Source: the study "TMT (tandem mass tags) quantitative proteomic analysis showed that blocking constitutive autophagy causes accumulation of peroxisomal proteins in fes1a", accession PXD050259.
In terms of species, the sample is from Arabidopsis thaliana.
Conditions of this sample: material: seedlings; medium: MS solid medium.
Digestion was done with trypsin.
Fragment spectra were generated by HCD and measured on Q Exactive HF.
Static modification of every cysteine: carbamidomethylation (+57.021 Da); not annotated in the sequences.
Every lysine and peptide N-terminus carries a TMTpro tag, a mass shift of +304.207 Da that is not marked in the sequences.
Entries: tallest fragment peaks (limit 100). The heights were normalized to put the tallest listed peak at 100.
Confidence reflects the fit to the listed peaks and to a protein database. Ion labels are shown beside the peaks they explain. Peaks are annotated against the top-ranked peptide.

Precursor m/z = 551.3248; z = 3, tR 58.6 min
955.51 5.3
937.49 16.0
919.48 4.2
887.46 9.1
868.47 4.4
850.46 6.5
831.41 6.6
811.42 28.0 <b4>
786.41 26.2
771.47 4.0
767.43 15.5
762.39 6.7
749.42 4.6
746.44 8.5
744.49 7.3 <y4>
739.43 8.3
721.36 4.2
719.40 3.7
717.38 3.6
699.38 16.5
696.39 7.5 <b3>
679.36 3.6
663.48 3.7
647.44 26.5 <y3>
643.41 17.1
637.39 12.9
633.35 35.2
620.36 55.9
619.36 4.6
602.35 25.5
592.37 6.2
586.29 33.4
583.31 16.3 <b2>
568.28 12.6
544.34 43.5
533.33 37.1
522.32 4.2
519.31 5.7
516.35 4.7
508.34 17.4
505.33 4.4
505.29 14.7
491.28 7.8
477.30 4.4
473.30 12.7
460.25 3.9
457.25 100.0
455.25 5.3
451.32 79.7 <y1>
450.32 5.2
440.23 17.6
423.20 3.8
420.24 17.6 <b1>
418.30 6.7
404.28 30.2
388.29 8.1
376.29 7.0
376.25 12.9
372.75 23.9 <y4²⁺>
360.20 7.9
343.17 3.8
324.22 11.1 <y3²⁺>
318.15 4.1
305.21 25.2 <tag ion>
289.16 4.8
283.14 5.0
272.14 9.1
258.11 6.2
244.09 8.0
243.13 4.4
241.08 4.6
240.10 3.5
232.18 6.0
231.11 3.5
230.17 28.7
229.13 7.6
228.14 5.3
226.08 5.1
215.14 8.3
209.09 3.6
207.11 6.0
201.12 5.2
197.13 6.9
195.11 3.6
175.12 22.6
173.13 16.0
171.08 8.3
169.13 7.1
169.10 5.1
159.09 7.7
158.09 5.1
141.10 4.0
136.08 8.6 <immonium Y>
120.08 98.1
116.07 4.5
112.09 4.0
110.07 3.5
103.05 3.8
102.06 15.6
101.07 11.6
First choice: DYLDPPPVK 99%
Formula: C65[13C]14H124N12[15N]4O21
Intensity explained: 19%
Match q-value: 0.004
Neutral mass: 1650.953 Da
Order taken from the database: P7-V8
Probable second peptide in the scan: VESFTSIEPANR, 3+, precursor 551.96. Ions: 175.12 -> y1; 289.16 -> y2; 360.20 -> y3; 457.25 -> y4; 533.33 -> b2; 586.29 -> y5; 620.36 -> b3; 699.38 -> y6; 767.43 -> b4; 786.41 -> y7; 868.47 -> b5; 887.46 -> y8; 955.51 -> b6